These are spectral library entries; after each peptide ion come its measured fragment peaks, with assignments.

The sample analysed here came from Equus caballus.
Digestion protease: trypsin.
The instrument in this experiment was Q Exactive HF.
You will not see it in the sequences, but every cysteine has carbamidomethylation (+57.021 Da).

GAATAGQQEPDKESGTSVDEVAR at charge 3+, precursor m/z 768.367
- 144.277  14
- 145.097  22 (int. AT-CO)
- 145.511  13
- 147.114  12
- 155.082  73 (int. AT-H2O)
- 155.340  13
- 158.093  63 (y1-NH3)
- 159.092  12
- 169.062  20
- 173.093  25 (int. AT)
- 175.120  62 (y1)
- 181.098  17
- 186.088  100 (int. GQ)
- 197.005  97
- 200.103  36 (b3)
- 210.634  12
- 213.088  13 (int. PD)
- 226.119  51
- 244.129  17 (int. DK)
- 246.158  13 (y2)
- 257.124  13 (int. QQ)
- 278.112  18
- 283.141  51 (b4-H2O)
- 288.232  13
- 297.122  13
- 301.151  15 (b4)
- 303.767  29
- 305.183  16
- 315.131  52
- 327.166  13
- 341.182  50 (int. PDK)
- 345.227  23 (y3)
- 354.179  49 (b5-H2O)
- 474.269  63 (y4)
- 491.263  25
- 557.261  16 (b7)
- 589.294  28 (y5)
- 688.363  18 (y6)
- 775.392  75 (y7)
- 784.360  29
- 785.362  61
- 876.440  30 (y8)
- 897.435  19
- 898.443  22
- 917.008  16
- 928.943  16 (y17-H2O 2+)
- 933.466  27 (y9)
- 946.414  26
- 1020.492  75 (y10)
- 1057.470  21
- 1058.473  28
- 1060.503  18
- 1149.535  63 (y11)
- 1150.553  15
- 1187.534  16
- 1201.049  16
- 1220.527  14
- 1277.645  19 (y12)
- 1309.273  19
- 1489.709  74 (y14)
- 1678.088  16
- 1910.648  15
- 2017.645  17
- 2281.064  48
Estimated probability: 99%

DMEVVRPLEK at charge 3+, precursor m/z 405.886
- 130.066  4 (y2-NH3 2+)
- 130.087  45 (y1-NH3)
- 136.076  24
- 138.092  3
- 143.118  4
- 147.113  35 (y1)
- 153.066  19
- 158.093  9
- 159.059  10
- 171.077  100
- 171.150  5
- 173.129  73
- 175.120  29
- 183.114  18
- 183.149  7
- 197.581  9
- 197.593  4
- 197.601  3
- 201.124  55
- 211.108  4
- 215.114  3
- 219.080  60 (a2)
- 229.119  7
- 234.145  7
- 237.123  3
- 239.151  12
- 240.135  3
- 247.076  4 (b2)
- 249.124  4
- 256.178  3
- 258.145  14 (y2-H2O)
- 261.092  4
- 276.156  5 (y2)
- 294.182  4
- 303.758  9
- 341.081  4
- 355.247  7 (int. VVR)
- 371.234  4 (y6 2+)
- 395.205  8
- 419.245  3
- 466.278  12
- 484.289  8 (int. EVVR)
- 486.294  13 (y4)
- 496.251  21
- 533.284  9
- 533.328  3
- 543.289  3
- 547.304  3
- 565.385  3
- 595.357  5
- 609.337  25
- 612.386  15
- 613.367  8
- 642.394  8 (y5)
- 648.420  4
- 666.431  14
- 676.413  8
- 694.424  13
- 741.462  26 (y6)
- 777.461  7
- 795.473  9
- 805.458  4
- 823.467  10
- 840.526  3 (y7)
Estimated probability: 99%